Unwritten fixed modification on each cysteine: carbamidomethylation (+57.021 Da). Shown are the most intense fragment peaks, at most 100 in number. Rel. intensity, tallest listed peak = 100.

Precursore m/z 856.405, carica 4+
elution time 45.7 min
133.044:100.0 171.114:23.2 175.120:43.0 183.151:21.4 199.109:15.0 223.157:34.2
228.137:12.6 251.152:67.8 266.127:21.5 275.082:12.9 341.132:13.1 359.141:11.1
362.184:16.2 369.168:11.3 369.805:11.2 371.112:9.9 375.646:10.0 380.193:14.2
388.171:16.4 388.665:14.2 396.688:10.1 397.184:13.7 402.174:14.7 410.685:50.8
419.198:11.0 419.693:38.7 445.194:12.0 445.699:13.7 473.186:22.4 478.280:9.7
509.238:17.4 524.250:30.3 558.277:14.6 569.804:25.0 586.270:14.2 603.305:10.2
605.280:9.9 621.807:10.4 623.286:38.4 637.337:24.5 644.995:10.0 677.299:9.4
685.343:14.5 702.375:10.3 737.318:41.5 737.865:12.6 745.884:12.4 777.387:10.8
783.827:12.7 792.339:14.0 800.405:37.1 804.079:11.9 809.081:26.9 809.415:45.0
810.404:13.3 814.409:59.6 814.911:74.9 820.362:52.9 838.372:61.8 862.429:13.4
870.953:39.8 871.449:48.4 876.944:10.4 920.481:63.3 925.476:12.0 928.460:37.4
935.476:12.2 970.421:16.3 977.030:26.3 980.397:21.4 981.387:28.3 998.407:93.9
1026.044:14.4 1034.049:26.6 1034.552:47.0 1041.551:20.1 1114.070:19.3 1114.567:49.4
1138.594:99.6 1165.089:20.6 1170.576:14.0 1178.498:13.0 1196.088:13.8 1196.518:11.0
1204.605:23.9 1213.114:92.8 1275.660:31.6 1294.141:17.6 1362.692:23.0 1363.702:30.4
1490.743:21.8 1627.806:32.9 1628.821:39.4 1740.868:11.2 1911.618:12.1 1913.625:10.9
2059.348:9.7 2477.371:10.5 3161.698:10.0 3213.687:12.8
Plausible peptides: {"HLEENNTCPTCNIVIHQSHPLQYISFDR": "99%"}
Mods: only the fixed ones | Formula: C147H224N44O47S2 | Monoisotopic mass: 3421.5932 Da | Share of listed intensity explained: 82% | Bond coverage: 23 of 27 | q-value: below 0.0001 | Protein: Polycomb group RING finger protein 3 (LOC113499716, A0A7E5W787) | Stretches of unproven order: H1-L2, P9-T10, S25-D27
Ions assigned:
ion	m/z
C(cam) immonium	133.044
int. PT-CO	171.114
y_1	175.120
int. PT	199.109
a_2	223.157
int. NI	228.137
b_2	251.152
int. HQ	266.127
int. CN	275.082
int. TCP-H2O	341.132
int. TCP	359.141
b_3-H2O	362.184
b_6++	369.168
b_3	380.193
int. CNI	388.171
b_7-H2O++	410.685
b_7++	419.693
int. NTCP	473.186
int. VIHQ	478.280
b_4	509.238
y_4	524.250
y_9++	569.804
int. PTCNI	586.270
b_5-H2O	605.280
b_5	623.286
y_5	637.337
int. PTCNIV	685.343
b_6	737.318
y_12++	745.884
b_13-NH3++	783.827
b_13++	792.339
y_6	800.405
y_20+++	809.081
y_20+++ isotope	809.415
y_13++	814.409
y_13++ isotope	814.911
b_7-H2O	820.362
b_7	838.372
y_21+++	862.429
y_14++	870.953
y_14++ isotope	871.449
y_15++	920.481
y_7	928.460
y_16++	977.030
b_8-H2O	980.397
b_8-NH3	981.387
b_8	998.407
y_17++	1034.049
y_17++ isotope	1034.552
y_8	1041.551
y_18++	1114.070
y_18++ isotope	1114.567
y_9	1138.594
b_10-H2O	1178.498
b_10	1196.518
y_20-NH3++	1204.605
y_20++	1213.114
y_10	1275.660
y_11	1362.692
y_11 isotope	1363.702
y_12	1490.743
y_13	1627.806
y_13 isotope	1628.821
y_14	1740.868

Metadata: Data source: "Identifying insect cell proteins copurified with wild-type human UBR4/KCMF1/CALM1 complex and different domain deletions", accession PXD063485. This one is from Trichoplusia ni. Digestion enzyme: trypsin. Spectra were recorded on Orbitrap Exploris 480 using HCD fragmentation.